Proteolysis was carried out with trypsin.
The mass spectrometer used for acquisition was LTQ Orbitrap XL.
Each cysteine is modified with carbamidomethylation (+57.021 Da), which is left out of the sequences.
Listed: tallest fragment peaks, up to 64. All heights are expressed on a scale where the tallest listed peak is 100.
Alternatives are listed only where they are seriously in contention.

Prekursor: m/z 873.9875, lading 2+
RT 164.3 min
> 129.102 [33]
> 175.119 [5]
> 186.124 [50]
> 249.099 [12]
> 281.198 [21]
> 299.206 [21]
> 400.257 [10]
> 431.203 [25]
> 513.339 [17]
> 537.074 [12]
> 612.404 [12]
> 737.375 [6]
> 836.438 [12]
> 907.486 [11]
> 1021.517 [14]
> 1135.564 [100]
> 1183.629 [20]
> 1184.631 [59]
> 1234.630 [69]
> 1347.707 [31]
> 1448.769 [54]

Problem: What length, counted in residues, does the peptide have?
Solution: Residues: 16.

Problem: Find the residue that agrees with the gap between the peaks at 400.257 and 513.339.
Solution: The gap equals 113.082 and corresponds to leucine or isoleucine (L/I), which has a residue mass of 113.084.

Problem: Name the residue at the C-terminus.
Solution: It is arginine (R).

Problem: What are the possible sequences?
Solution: GKITLVNNAVNMGFIR
How sure: very strong
Next best: none

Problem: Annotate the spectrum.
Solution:
175.119,y1
737.375,y6
836.438,y7
907.486,y8
1021.517,y9
1135.564,y10
1234.630,y11
1347.707,y12
1448.769,y13
186.124,b2
299.206,b3
400.257,b4
513.339,b5
612.404,b6
281.198,b3-H2O

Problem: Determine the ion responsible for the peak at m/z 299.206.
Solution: The identity of the m/z 299.206 peak is b3: the first 3 residues (GKI), charge 1+.

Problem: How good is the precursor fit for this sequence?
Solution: The calculated m/z equals 873.9878; accordingly, the error equals -0.4 ppm.

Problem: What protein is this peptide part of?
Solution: Glycosyl transferase, group 2 family protein (PP_1793, Q88LY3), residues 353 to 368.